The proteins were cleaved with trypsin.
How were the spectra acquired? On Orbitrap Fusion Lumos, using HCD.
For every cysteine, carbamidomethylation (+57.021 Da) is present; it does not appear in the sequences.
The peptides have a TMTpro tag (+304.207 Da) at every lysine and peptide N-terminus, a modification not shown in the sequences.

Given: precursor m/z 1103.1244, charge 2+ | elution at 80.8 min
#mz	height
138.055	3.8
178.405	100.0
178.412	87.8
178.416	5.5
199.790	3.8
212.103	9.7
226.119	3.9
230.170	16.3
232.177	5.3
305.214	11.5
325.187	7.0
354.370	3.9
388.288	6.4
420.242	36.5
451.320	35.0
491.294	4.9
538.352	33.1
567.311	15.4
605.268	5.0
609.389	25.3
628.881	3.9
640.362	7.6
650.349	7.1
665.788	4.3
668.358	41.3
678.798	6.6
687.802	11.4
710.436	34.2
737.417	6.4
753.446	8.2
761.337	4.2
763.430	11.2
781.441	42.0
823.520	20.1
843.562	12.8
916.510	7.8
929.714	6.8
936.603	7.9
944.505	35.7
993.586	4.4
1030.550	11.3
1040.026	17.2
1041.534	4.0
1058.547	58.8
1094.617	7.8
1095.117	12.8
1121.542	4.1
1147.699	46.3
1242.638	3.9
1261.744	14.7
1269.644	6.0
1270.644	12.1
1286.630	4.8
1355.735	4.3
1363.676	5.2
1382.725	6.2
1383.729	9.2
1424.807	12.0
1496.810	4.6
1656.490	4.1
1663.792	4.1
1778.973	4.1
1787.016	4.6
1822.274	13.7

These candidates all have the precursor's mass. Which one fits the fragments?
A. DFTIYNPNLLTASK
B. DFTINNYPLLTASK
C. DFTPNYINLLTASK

A. Series b and y, matched ions: 17 for A, 13 for B and 11 for C.

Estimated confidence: high, 99%
Labelled peaks:
451.32	y1 +K
538.35	y2 +S
609.39	y3 +A
710.44	y4 +T
823.52	y5 +L
936.60	y6 +L
1147.70	y8 +PN
1261.74	y9 +N
1424.81	y10 +Y
420.24	b1 +D
567.31	b2 +F
668.36	b3 +T
781.44	b4 +I
944.51	b5 +Y
1058.55	b6 +N
1269.64	b8 +PN
1382.73	b9 +L
650.35	b3-H2O
763.43	b4-H2O
640.36	a3
753.45	a4
916.51	a5
1030.55	a6
1094.62	prec-NH3++
212.10	int NP
325.19	int PNL
305.21	intact tag
1095.12	prec-NH3++ isotope
1383.73	b9 isotope